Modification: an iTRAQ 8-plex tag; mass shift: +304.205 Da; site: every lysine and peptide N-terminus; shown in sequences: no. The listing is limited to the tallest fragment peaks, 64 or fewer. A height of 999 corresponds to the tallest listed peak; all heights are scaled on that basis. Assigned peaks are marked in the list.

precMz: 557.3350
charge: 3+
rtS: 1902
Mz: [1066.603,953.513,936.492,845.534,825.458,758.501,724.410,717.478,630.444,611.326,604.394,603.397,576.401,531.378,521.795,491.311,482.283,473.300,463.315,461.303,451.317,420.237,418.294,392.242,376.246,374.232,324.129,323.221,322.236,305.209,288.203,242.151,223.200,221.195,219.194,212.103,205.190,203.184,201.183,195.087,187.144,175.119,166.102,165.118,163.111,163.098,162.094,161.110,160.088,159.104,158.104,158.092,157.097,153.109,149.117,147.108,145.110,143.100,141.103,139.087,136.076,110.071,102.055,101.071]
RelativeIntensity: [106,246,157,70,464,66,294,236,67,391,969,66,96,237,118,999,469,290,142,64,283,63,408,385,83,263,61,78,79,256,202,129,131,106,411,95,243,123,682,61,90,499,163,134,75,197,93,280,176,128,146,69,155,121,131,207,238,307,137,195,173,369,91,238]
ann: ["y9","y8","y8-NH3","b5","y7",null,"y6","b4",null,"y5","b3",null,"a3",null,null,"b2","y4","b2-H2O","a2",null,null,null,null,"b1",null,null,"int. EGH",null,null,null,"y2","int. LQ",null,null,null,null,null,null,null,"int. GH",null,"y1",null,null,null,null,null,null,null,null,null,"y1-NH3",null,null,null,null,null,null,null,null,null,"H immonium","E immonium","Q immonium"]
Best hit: SVILQTLEGHLR
Posterior probability: 99%
Close rivals: nothing close
Mods: only the fixed ones
Chemical formula: C67[13C]7H128N21[15N]O21
Intensity explained: 50%
Bond coverage: 10 of 11
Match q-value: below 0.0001
Protein's organism: Acanthochromis polyacanthus
Measured neutral mass: 1668.983 Da
Order not shown by the fragments: G9-H10

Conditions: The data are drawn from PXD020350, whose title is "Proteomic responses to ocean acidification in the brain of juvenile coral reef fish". The sample material stems from Acanthochromis polyacanthus. Recorded for this sample: material: whole brain; time: juvenile, 5 weeks old; extract: protein, tryptic peptides, SCX fractionated; mixed channels: control and elevated CO2 (short-term, long-term, inter-generational) for sensitive and tolerant parental phenotypes. Enzyme used for proteolysis: trypsin. The measurements were made on Q Exactive HF.